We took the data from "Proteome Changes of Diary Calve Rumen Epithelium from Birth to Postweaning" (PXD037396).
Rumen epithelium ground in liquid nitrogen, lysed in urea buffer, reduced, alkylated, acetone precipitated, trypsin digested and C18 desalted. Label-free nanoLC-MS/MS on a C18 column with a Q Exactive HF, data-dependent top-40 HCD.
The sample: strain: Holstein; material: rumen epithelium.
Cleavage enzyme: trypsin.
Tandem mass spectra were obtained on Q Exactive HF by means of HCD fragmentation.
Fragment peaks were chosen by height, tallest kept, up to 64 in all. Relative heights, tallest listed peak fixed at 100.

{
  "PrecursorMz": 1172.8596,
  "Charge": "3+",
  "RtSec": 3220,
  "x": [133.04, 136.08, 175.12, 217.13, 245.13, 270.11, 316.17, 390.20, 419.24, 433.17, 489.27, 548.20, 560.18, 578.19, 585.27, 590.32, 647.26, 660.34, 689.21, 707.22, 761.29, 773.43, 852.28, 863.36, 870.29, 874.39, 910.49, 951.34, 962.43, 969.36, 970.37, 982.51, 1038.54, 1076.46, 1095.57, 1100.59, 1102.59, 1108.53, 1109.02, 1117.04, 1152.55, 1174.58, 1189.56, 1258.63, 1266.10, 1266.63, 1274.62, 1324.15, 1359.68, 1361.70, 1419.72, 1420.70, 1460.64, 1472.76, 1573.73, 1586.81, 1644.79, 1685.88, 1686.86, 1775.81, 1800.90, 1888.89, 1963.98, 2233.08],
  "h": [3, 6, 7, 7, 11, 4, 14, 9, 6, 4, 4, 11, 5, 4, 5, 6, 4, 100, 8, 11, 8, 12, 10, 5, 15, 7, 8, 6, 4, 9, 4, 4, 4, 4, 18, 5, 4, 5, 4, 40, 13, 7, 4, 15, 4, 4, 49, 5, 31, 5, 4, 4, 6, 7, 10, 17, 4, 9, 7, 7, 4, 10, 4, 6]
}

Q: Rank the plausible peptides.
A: DGSC(+57.02)SAEYVPFAPGDYDVNITYGGAHIPGSPFR
Chance of being right: 99%
Close rivals: none close

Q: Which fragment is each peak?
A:
660.34 → y6
1274.62 → y24^2+
1117.04 → y21^2+
1359.68 → y13
1095.57 → y11
1586.81 → y15
870.29 → b8
1258.63 → y12
316.17 → PFA internal
1152.55 → y22^2+
773.43 → y7
245.13 → y4-NH3^2+
548.20 → PGDYD internal
707.22 → b7
852.28 → b8-H2O
969.36 → b9
1685.88 → y16
910.49 → y8
689.21 → b7-H2O
1472.76 → y14
175.12 → y1
419.24 → y3
951.34 → b9-H2O
136.08 → immonium Y
2233.08 → y21
1108.53 → y21-NH3^2+
585.27 → PFAPGD internal
1324.15 → y25^2+
560.18 → b6-H2O
1266.10 → y24-NH3^2+
1038.54 → y10
433.17 → PGDY internal
270.11 → PGD internal
1963.98 → y18
1800.90 → y17
578.19 → b6
133.04 → immonium C(cam)

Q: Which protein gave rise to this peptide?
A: Filamin B (FLNB, E1BKX7), residues 1380 to 1412.

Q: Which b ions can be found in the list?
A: b6, b7, b8 and b9.

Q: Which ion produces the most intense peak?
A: m/z 660.34: y6, the last 6 residues (PGSPFR), charge 1+.

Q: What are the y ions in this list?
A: y1, y3, y6, y7, y8, y10, y11, y12, y13, y14, y15, y16, y17, y18, y21, y22, y24 and y25.